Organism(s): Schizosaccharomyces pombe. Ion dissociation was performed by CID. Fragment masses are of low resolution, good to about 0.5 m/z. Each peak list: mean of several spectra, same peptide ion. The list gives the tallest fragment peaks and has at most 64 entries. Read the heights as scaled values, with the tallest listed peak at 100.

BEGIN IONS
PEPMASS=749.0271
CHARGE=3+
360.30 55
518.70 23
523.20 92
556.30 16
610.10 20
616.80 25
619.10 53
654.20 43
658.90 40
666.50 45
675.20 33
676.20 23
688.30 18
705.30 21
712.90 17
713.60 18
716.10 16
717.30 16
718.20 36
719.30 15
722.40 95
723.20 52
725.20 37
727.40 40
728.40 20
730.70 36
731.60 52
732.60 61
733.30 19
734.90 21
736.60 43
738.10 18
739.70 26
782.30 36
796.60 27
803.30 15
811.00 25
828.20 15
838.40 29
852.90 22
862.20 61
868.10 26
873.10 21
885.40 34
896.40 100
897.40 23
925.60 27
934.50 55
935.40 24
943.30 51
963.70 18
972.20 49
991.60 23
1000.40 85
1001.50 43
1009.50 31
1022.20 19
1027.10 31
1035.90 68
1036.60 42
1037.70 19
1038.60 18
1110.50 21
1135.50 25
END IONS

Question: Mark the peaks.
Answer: 896.40: y8 | 523.20: y5 or b5 | 1000.40: b19++ | 1035.90: b20++ | 732.60: b14++ | 862.20: y16++ or b16++ | 360.30: y4 | 619.10: b12++ | 943.30: b17++ | 972.20: b18++ | 654.20: y6 | 782.30: y7 | 675.20: b13++ | 1009.50: y9 | 796.60: b15++ | 1135.50: b11 | 518.70: b10++ | 897.40: y8 isotope | 852.90: b16-H2O++ or y16-H2O++ | 1110.50: y10

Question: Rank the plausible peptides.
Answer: AEHGQDVIGEVTINQMYGGAR (confidence 0.99)

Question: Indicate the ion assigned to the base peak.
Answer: m/z 896.40 = y8; the last 8 residues (NQMYGGAR), charge 1+.